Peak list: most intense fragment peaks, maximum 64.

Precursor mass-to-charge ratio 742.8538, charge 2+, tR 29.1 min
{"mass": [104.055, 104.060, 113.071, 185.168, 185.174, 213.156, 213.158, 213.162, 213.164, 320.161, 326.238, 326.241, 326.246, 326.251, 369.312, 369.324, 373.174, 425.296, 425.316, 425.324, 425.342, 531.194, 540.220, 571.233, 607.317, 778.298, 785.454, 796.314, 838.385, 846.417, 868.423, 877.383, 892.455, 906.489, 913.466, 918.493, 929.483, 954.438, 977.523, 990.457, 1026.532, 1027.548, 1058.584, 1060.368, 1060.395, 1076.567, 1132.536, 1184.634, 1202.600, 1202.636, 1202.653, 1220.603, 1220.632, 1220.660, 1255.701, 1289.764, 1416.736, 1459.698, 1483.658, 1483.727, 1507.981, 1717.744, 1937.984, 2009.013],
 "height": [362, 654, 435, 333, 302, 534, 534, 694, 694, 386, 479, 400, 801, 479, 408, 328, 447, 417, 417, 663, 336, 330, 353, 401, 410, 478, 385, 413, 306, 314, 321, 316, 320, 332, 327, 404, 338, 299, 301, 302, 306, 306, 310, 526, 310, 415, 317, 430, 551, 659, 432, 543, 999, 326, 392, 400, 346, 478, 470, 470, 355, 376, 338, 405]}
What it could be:
#1 VLLVGYGTDSASGMD 0.90
Share of listed intensity explained: 19%; Bond coverage: 6 of 14; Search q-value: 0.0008; Protein match: Dipeptidyl peptidase 1 (CTSC, P53634); Location: 407-421; Organism: Homo sapiens; Measured neutral mass: 1483.693 Da; Stretches of unproven order: V1-L2, G5-D9, S10-A11, S12-G13, M14-D15
Peak assignments: y11 (1060.40); b2 (213.16); b3 (326.25); b4 (425.32); b9 (918.49); b11 (1076.57); b13 (1220.60); b8-H2O (785.45); b13-H2O (1202.60); a2 (185.17); imm(M) (104.06)

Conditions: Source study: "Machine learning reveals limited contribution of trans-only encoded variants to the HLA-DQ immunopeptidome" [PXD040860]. Origin (species): Homo sapiens. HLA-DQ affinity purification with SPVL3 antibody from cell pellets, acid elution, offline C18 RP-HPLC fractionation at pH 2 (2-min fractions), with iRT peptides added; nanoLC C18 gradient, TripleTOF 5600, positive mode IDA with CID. The sample: run type: fraction series; strain: IHW09043; material: HLA-homozygous B lymphoblastoid cells; medium: RPMI with 15% fetal bovine serum and sodium pyruvate; extract: HLA-DQ-bound peptides (SPVL3 antibody affinity eluate); fraction: RP-HPLC fraction 22. No enzymatic digestion preceded the measurement of these peptides. Instrument: TripleTOF 5600.